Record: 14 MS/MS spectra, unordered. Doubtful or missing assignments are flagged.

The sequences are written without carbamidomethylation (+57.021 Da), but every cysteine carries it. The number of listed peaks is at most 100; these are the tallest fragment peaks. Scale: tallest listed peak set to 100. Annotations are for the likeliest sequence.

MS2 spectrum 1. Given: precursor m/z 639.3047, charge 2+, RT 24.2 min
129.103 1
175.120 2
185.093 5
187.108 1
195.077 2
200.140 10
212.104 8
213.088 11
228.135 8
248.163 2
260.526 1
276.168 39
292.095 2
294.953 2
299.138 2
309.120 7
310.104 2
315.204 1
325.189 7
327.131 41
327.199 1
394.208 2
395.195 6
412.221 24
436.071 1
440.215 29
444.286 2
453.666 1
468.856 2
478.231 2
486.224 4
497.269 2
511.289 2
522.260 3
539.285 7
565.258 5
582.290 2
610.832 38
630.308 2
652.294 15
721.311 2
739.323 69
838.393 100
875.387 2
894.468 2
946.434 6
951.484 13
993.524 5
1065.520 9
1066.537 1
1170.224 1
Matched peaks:
y1 +R: 175.120
y2 +T: 276.168
y4 +SD: 478.231
y5 +S: 565.258
y6 +S: 652.294
y7 +S: 739.323
y8 +V: 838.393
y9 +I: 951.484
y10 +N: 1065.520
b2 +N(+0.98)P: 213.088
b3 +N: 327.131
b4 +I: 440.215
b5 +V: 539.285
y7-H2O: 721.311
b2-H2O: 195.077
b3-H2O: 309.120
b3-NH3: 310.104
b5-NH3: 522.260
a2: 185.093
a3: 299.138
a4: 412.221
a5: 511.289
int VS: 187.108
int NI-CO: 200.140
int PN: 212.104
int NI: 228.135
int PNI: 325.189
Best match: N(+0.98)PNIVSSSSDTR
Confidence: more likely than not
Also possible: NPN(+0.98)IVSSSSDTR [less likely]
The site of the modification is ambiguous.
Protein: Follicle-stimulating hormone receptor (FSHR, P23945); Protein's organism: Homo sapiens

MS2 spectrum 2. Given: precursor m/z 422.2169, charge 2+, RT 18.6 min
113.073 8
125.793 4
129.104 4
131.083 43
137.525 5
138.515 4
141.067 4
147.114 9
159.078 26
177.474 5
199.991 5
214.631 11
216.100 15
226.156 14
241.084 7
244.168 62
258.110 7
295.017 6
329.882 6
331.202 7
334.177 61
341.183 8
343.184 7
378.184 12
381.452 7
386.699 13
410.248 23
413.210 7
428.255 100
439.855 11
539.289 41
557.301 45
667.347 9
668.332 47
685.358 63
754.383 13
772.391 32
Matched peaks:
y1 +K: 147.114
y2 +P: 244.168
y3 +S: 331.202
y4 +P: 428.255
y4++: 214.631
y5 +E: 557.301
y6 +Q: 685.358
y6++: 343.184
y7 +S: 772.391
y7++: 386.699
b2 +AS: 159.078
y1-H2O: 129.104
y2-H2O: 226.156
y4-H2O: 410.248
y5-H2O: 539.289
y6-H2O: 667.347
y6-NH3: 668.332
y6-H2O++: 334.177
y7-H2O: 754.383
y7-NH3++: 378.184
b2-H2O: 141.067
a2: 131.083
parent-H2O++: 413.210
int SQ: 216.100
int QE: 258.110
Best match: ASQEPSPK
Confidence: almost certain
Also possible: none
PTMs: none; Molecular formula: C35H58N10O14; Protein: FLYWCH family member 2 (FLYWCH2, Q96CP2); Protein's organism: Homo sapiens

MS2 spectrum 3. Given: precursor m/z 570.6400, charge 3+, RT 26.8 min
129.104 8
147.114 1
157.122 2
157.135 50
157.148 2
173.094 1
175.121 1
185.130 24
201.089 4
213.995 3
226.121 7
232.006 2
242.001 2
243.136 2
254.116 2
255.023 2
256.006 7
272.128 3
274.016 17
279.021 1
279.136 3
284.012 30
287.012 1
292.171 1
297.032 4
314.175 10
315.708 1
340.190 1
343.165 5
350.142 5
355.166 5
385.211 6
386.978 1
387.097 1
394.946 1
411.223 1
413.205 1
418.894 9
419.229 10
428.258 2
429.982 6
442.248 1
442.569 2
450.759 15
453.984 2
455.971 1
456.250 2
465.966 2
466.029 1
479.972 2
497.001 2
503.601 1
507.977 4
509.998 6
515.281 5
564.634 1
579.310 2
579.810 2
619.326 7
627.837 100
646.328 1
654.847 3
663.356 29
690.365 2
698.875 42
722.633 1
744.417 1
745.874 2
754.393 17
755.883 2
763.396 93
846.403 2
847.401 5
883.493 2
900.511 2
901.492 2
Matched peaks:
y1 +R: 175.121
y7: 900.511
y7++: 450.759
y8++ +E: 515.281
y9++ +Q: 579.310
y10++ +P: 627.837
y11++ +A: 663.356
y12++ +A: 698.875
y13++ +E: 763.396
b2 +AI: 185.130
b3 +E: 314.175
b4 +A: 385.211
b5 +A: 456.250
y7-NH3++: 442.248
y10-NH3++: 619.326
y11-NH3++: 654.847
y12-NH3++: 690.365
y13-H2O++: 754.393
a2: 157.135
a5: 428.258
parent-H2O+++: 564.634
int EA-CO: 173.094
int EA: 201.089
int PQ: 226.121
int IE: 243.136
int EAA-H2O: 254.116
int EAA: 272.128
int PQE: 355.166
y9++ isotope: 579.810
Best match: AIEAAPQEPEQKRSR
Confidence: almost certain
Also possible: none
PTMs: none; Molecular formula: C71H120N24O25; Protein: FLYWCH family member 2 (FLYWCH2, Q96CP2); Protein's organism: Homo sapiens

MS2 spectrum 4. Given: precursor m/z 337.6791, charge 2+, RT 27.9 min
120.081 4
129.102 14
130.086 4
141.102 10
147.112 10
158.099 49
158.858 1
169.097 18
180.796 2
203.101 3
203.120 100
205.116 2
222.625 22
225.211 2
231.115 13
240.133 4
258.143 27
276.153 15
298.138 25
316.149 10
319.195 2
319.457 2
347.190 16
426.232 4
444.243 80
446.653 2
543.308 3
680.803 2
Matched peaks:
y1 +K: 147.112
y2 +E: 276.153
y3 +A: 347.190
y4 +P: 444.243
y4++: 222.625
y5 +V: 543.308
b2 +MV: 231.115
y1-H2O: 129.102
y1-NH3: 130.086
y2-H2O: 258.143
y4-H2O: 426.232
a2: 203.120
int PA-CO: 141.102
int PA: 169.097
int PAE: 298.138
Best match: MVPAEK
Confidence: almost certain
Also possible: none
PTMs: none; Molecular formula: C29H51N7O9S; Protein: Acyl-coenzyme A thioesterase 11 (ACOT11, Q8WXI4); Protein's organism: Homo sapiens

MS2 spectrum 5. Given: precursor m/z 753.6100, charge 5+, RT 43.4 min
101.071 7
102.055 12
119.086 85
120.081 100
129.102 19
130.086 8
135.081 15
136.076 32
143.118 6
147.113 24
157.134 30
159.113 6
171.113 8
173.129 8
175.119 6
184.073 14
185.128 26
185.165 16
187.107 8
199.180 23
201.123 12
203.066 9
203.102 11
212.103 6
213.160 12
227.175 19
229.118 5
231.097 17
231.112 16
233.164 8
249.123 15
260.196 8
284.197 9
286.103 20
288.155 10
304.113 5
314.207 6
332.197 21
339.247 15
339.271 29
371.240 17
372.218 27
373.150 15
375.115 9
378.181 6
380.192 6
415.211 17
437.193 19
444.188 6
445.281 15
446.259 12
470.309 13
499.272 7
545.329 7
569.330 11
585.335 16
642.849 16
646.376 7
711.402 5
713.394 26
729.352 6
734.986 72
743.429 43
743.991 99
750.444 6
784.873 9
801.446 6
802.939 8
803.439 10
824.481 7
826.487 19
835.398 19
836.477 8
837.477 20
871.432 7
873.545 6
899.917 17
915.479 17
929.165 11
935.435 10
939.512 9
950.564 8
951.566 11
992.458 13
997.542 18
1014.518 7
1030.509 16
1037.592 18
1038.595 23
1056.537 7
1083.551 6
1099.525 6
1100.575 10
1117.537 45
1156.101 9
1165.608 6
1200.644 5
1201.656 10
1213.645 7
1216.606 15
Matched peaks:
y1 +K: 147.113
y2 +L: 260.196
y4 +GE: 446.259
y5 +V: 545.329
y6 +T: 646.376
y7 +P: 743.429
y7++: 372.218
y9 +GD: 915.479
y10 +D: 1030.509
y11 +S: 1117.537
y12 +V: 1216.606
b2 +AI: 185.128
b3 +F: 332.197
b4 +I: 445.281
b7 +LNE: 801.446
b10 +ANN: 1100.575
y1-H2O: 129.102
y1-NH3: 130.086
y11-H2O: 1099.525
b10-NH3: 1083.551
a2: 157.134
int LGL: 284.197
int SLI: 314.207
int SDGD: 375.115
imm. E: 102.055
imm. F: 120.081
Best match: AIFILNEANNLGLLDPNSVSLIILVSDGDPTVGELK
Confidence: highly likely
Also possible: none
PTMs: none; Molecular formula: C169H279N41O55; Protein: Inter-alpha-trypsin inhibitor heavy chain H2 (ITIH2, P19823); Protein's organism: Homo sapiens

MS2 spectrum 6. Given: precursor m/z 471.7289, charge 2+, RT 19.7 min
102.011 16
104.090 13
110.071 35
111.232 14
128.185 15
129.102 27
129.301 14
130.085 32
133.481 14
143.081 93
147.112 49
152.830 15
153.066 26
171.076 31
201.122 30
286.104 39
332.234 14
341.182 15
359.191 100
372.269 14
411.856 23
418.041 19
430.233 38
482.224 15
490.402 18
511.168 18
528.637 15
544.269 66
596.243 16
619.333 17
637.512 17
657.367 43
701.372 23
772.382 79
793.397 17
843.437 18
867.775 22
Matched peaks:
y1 +K: 147.112
y3 +PD: 359.191
y4 +A: 430.233
y5 +N: 544.269
y6 +I: 657.367
y7 +D: 772.382
y8 +A: 843.437
b2 +(+42.01)-GA: 171.076
b3 +D: 286.104
y1-H2O: 129.102
y1-NH3: 130.085
y3-H2O: 341.182
b2-H2O: 153.066
a2: 143.081
Best match: (+42.01)-GADINAPDK
Confidence: almost certain
Also possible: none
PTMs: acetylation on the N-terminus; Molecular formula: C39H63N11O16; Protein: Myotrophin (MTPN, P58546); Protein's organism: Homo sapiens

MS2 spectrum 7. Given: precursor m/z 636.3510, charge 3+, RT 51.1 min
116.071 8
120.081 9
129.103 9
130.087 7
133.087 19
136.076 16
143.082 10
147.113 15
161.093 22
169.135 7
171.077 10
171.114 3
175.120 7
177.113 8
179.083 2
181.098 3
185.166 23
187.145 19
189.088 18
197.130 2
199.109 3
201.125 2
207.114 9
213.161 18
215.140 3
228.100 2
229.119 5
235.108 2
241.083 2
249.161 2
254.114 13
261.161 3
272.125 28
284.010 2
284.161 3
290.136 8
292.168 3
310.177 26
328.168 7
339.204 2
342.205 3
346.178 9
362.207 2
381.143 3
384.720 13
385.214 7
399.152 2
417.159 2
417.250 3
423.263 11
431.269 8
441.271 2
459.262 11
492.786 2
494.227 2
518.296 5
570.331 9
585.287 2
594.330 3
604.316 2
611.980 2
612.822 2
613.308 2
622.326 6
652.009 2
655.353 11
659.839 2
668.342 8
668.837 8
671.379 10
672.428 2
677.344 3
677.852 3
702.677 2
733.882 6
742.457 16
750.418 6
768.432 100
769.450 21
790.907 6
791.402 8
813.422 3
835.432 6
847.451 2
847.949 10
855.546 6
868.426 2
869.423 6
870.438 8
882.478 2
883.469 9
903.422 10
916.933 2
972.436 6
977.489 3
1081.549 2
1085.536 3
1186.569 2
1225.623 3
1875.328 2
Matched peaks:
y1 +R: 175.120
y3 +IE: 417.250
y4 +T: 518.296
y5 +H: 655.353
y6 +I: 768.432
y6++: 384.720
y7 +N(+0.98): 883.469
y10 +DNI: 1225.623
y10++: 613.308
y11++ +Q: 677.344
y12++ +I: 733.882
y13++ +D: 791.402
y14++ +L: 847.949
b2 +VL: 213.161
b4 +LD: 441.271
y6-H2O: 750.418
y10-H2O++: 604.316
y11-H2O++: 668.342
y11-NH3++: 668.837
b4-H2O: 423.263
a2: 185.166
int LLD: 342.205
y11++ isotope: 677.852
Best match: VLLDIQDNIN(+0.98)IHTIER
Confidence: highly likely
Also possible: VLLDIQDN(+0.98)INIHTIER [less likely]
The site of the modification is ambiguous.
PTMs: deamidation on N10; Molecular formula: C83H139N23O28; Protein: Follicle-stimulating hormone receptor (FSHR, P23945); Protein's organism: Homo sapiens

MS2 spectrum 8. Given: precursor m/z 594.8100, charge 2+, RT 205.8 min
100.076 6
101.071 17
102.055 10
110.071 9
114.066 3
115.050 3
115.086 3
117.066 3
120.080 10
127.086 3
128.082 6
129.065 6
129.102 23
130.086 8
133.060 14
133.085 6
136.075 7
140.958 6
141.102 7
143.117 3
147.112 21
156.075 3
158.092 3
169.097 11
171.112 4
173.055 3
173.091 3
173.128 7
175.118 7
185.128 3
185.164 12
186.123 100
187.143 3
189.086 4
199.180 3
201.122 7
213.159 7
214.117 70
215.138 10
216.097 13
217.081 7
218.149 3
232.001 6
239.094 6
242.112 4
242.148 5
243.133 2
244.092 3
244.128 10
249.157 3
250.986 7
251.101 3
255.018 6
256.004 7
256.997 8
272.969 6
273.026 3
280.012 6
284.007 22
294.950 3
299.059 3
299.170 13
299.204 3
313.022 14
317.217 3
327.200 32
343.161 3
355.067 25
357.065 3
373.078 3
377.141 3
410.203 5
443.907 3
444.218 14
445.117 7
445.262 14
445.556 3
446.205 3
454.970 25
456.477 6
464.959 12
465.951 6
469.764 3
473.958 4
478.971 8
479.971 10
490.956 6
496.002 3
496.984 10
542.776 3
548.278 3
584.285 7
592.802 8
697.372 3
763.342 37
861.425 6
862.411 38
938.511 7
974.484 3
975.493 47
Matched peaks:
y1 +K: 147.112
y2 +A: 218.149
y3 +V: 317.217
y7: 763.342
y8 +V: 862.411
y9 +L: 975.493
b2 +NV: 214.117
b3 +L: 327.200
y1-H2O: 129.102
y1-NH3: 130.086
y2-NH3: 201.122
a2: 186.123
a3: 299.204
imm. E: 102.055
Best match: NVLVSEDN(+0.98)VAK
Confidence: almost certain
Also possible: none
PTMs: deamidation on N8; Molecular formula: C50H85N13O20; Protein: Tyrosine-protein kinase CSK (CSK, P41240); Protein's organism: Homo sapiens

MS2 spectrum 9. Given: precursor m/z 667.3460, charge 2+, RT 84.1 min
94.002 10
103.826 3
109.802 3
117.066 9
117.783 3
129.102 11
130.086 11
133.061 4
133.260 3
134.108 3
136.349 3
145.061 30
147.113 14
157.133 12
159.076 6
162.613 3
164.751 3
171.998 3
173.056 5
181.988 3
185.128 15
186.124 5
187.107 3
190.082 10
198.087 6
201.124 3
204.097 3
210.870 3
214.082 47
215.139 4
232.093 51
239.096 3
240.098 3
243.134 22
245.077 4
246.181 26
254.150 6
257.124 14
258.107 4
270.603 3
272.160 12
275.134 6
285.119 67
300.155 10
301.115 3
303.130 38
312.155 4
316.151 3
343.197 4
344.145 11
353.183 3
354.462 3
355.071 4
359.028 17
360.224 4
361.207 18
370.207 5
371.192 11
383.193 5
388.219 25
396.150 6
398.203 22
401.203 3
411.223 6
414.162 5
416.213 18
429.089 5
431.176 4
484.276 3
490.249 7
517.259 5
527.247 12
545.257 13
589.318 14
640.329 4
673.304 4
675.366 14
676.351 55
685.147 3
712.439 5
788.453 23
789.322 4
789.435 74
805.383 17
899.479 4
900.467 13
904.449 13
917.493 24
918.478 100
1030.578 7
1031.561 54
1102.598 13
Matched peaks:
y1 +K: 147.113
y2 +V: 246.181
y3 +N(+0.98): 361.207
y4 +E: 490.249
y5 +V: 589.318
y6 +S: 676.351
y7 +L: 789.435
y8 +E: 918.478
y9 +L: 1031.561
y10 +A: 1102.598
b2 +SG: 145.061
b3 +S: 232.093
b4 +A: 303.130
b5 +L: 416.213
b6 +E: 545.257
y1-H2O: 129.102
y1-NH3: 130.086
y3-H2O: 343.197
y8-H2O: 900.467
b3-H2O: 214.082
b4-H2O: 285.119
b5-H2O: 398.203
b6-H2O: 527.247
b7-H2O: 640.329
a2: 117.066
a3: 204.097
a4: 275.134
a5: 388.219
a6: 517.259
int AL-CO: 157.133
int SA: 159.076
int AL: 185.128
int SV: 187.107
int LS: 201.124
int LE-CO: 215.139
int LE: 243.134
int EN(+0.98): 245.077
int SAL-H2O: 254.150
int SAL: 272.160
int SVE: 316.151
int VEN(+0.98): 344.145
int SALE: 401.203
int SVEN(+0.98): 431.176
Best match: SGSALELSVEN(+0.98)VK
Confidence: almost certain
Also possible: none
PTMs: deamidation on N11; Molecular formula: C56H96N14O23; Protein: Protein phosphatase 1B (PPM1B, O75688); Protein's organism: Homo sapiens

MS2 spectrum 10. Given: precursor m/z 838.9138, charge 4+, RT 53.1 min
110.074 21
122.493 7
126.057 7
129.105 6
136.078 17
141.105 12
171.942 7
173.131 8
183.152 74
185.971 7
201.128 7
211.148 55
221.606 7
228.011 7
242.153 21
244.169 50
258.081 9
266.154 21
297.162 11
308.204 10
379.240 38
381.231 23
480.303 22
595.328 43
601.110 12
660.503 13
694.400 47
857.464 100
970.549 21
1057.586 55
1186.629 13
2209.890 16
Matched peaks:
y2 +PK: 244.169
y3 +H: 381.231
y4 +V: 480.303
y5 +D: 595.328
y6 +V: 694.400
y7 +Y: 857.464
y8 +L: 970.549
y9 +S: 1057.586
a1: 129.105
int SI-CO: 173.131
int SI: 201.128
int LQ: 242.153
int PPA: 266.154
int PAQ: 297.162
imm. H: 110.074
imm. Y: 136.078
Best match: (+43.01)-LPPAPGPGESSHSICPAQVELQSLYVDVHPK
Confidence: about even
Also possible: none

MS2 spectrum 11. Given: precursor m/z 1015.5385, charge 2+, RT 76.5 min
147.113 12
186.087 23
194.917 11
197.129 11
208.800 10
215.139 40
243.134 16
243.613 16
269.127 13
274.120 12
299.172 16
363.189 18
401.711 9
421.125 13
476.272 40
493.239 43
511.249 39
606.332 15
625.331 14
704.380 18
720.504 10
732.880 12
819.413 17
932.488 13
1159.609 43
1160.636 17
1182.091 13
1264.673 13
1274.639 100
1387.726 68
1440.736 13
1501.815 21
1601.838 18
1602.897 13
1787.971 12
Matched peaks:
y1 +K: 147.113
y3 +SE: 363.189
y4 +I: 476.272
y6 +DI: 704.380
y7 +D: 819.413
y8 +L: 932.488
y11 +GGI: 1159.609
y12 +D: 1274.639
y13 +I: 1387.726
y15 +TL: 1601.838
b2 +EL: 243.134
b14: 1440.736
b5-H2O: 511.249
b6-NH3: 625.331
a2: 215.139
int GQ: 186.087
int LGQ: 299.172
Best match: ELGQTLIDGGILDDIISEK at M+1
Confidence: highly likely
Also possible: none
PTMs: none; Molecular formula: C88H149N21O33; Protein: Utrophin (UTRN, P46939); Protein's organism: Homo sapiens

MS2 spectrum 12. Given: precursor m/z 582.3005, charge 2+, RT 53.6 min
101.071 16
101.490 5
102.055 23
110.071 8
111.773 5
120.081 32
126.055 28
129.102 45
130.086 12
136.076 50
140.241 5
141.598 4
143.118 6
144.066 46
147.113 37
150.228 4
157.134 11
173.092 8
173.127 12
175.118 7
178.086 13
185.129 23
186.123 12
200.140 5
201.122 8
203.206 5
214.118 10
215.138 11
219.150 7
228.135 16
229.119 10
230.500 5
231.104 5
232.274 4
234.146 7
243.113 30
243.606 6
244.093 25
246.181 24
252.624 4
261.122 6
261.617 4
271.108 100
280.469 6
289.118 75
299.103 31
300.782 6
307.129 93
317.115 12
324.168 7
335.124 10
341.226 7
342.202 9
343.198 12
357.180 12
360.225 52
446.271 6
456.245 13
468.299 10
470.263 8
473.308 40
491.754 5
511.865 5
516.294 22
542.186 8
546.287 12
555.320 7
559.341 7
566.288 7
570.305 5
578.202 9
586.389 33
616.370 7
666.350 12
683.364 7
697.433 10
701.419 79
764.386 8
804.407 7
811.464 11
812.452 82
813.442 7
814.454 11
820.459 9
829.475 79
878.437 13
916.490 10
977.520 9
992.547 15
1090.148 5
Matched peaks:
y1 +K: 147.113
y2 +V: 246.181
y3 +N: 360.225
y4 +L: 473.308
y5 +L: 586.389
y6 +D: 701.419
y7 +Q: 829.475
y8 +Y: 992.547
b2 +(+42.01)-EY: 335.124
b4 +QD: 578.202
y1-H2O: 129.102
y1-NH3: 130.086
y3-NH3: 343.198
y7-H2O: 811.464
y7-NH3: 812.452
b2-H2O: 317.115
a1: 144.066
a2: 307.129
int NV-CO: 186.123
int LN-CO: 200.140
int DL-CO: 201.122
int NV: 214.118
int LN: 228.135
int DL: 229.119
int QD: 244.093
int DLL: 342.202
int DLLN: 456.245
int QDLL: 470.263
imm. Q: 101.071
imm. E: 102.055
imm. Y: 136.076
Best match: (+42.01)-EYQDLLNVK
Confidence: almost certain
Also possible: none
PTMs: acetylation on the N-terminus; Molecular formula: C52H82N12O18

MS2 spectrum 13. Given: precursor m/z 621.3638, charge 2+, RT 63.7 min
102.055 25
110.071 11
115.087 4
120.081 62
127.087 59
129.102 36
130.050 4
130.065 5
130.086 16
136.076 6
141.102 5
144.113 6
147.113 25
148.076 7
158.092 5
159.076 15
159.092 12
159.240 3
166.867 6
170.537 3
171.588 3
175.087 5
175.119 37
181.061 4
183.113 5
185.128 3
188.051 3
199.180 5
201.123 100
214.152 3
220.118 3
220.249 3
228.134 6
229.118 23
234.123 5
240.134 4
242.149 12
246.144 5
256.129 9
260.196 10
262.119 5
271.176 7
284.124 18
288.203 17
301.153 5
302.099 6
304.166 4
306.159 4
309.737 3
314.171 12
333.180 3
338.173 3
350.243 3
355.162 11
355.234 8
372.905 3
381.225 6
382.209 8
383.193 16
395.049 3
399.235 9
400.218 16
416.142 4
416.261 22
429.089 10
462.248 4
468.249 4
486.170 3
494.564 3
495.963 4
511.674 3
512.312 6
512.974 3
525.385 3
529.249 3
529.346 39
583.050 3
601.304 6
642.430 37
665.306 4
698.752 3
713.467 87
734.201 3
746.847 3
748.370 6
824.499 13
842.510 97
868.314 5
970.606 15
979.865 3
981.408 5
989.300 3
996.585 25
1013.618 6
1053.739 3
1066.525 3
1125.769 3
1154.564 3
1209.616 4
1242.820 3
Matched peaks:
y1 +R: 175.119
y2 +L: 288.203
y3 +Q: 416.261
y4 +I: 529.346
y5 +L: 642.430
y6 +A: 713.467
y7 +E: 842.510
y8 +K(+43.01): 1013.618
b2 +DL: 229.118
b3 +K(+43.01): 400.218
y1-NH3: 158.092
y2-NH3: 271.176
y3-NH3: 399.235
y7-H2O: 824.499
y8-NH3: 996.585
b3-H2O: 382.209
b3-NH3: 383.193
a2: 201.123
int AL: 185.128
int IQ: 242.149
int K(+43.01)E: 301.153
int EAL: 314.171
int LIQ: 355.234
imm. E: 102.055
Best match: DLK(+43.01)EALIQLR
Confidence: about even
Also possible: (+43.01)-DLKEALIQLR [about even]
The site of the modification is ambiguous.
Protein: Neutrophil cytosol factor 2 (NCF2, P19878); Protein's organism: Homo sapiens

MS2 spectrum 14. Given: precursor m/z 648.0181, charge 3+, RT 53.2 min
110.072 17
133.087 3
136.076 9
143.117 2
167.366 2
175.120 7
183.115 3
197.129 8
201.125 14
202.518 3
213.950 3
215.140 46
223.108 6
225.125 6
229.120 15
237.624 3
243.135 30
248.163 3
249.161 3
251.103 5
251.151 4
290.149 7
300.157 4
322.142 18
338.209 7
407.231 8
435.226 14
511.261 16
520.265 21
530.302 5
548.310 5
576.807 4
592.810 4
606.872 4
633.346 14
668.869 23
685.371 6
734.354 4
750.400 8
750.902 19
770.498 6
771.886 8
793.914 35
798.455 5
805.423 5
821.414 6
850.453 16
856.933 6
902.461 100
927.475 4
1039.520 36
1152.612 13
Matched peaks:
y1 +R: 175.120
y2 +D: 290.149
y8: 902.461
y9 +H: 1039.520
y9++: 520.265
y10 +I: 1152.612
y10++: 576.807
y11++ +L: 633.346
y12++ +A: 668.869
y13++ +Y: 750.400
y14++ +S: 793.914
y15++ +L: 850.453
b2 +Q(+0.98)L: 243.135
y9-H2O++: 511.261
b2-H2O: 225.125
b3-H2O: 338.209
a2: 215.140
int LS-H2O: 183.115
int LS: 201.125
int SY-CO: 223.108
int SY: 251.103
int IH: 251.151
int SYA: 322.142
int LSYA: 435.226
imm. H: 110.072
imm. Y: 136.076
Best match: Q(+0.98)LLSYALIHPATTLEDR
Confidence: almost certain
Also possible: none
PTMs: deamidation on Q1; Molecular formula: C87H140N22O28; Protein: Protein Smaug homolog 2 (SAMD4B, Q5PRF9); Protein's organism: Homo sapiens

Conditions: Organism of origin: Homo sapiens. Digestion enzyme: trypsin. Acquired with HCD fragmentation.